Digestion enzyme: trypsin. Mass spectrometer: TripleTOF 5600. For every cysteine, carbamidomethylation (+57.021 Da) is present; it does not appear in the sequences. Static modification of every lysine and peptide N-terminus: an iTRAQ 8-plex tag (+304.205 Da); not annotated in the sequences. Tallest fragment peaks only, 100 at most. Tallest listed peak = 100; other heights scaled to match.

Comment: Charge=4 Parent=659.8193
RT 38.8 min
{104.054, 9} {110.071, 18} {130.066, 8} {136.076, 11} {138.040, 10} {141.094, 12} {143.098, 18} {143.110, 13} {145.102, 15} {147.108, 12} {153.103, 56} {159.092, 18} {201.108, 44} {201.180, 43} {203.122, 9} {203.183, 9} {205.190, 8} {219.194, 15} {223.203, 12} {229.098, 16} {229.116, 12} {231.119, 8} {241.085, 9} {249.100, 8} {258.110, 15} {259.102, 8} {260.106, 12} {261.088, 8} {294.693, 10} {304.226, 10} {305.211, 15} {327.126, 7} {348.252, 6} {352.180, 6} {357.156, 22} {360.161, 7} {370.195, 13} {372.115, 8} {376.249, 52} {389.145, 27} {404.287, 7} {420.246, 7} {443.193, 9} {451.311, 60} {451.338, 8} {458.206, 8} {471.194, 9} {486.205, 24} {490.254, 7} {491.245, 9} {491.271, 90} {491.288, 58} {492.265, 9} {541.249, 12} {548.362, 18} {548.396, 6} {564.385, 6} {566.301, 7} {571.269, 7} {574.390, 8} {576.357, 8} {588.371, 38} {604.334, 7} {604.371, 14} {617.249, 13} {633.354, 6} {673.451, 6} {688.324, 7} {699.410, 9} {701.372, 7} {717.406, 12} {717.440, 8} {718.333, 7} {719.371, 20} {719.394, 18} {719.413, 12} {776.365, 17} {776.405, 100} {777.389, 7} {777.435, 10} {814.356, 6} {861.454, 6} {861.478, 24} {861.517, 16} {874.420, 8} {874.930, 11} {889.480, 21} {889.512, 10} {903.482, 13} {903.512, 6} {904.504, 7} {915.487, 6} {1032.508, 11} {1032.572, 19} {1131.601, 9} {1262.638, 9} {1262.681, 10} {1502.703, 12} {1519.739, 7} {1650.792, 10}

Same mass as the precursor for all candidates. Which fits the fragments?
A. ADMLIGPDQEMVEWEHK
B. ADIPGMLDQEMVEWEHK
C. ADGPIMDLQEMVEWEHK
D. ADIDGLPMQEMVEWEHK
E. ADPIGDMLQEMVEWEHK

The answer is D. How many b and y ions match? 12 for A, 15 for B, 14 for C, 18 for D and 12 for E.

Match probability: 99%
Interpreted peaks: 776.405 b5; 491.271 b2; 451.311 y1; 376.249 b1; 588.371 y2; 389.145 internal-MQE; 486.205 internal-PMQE; 357.156 internal-PMQ; 889.480 b6; 1032.572 y5; 110.071 imm(H); 159.092 imm(W); 719.394 b4; 305.211 cleaved tag; 604.371 b3; 717.406 y3; 1502.703 y9-NH3; 874.930 y11 2+ 13C; 1650.792 y10; 294.693 y2 2+; 1131.601 y6; 699.410 y3-H2O; 1262.638 y7; 104.054 imm(M); 576.357 a3; 874.420 y11 2+; 566.301 y6 2+; 701.372 b4-H2O; 1519.739 y9; 904.504 y4 13C; 360.161 internal-EMV; 348.252 a1; 903.512 y4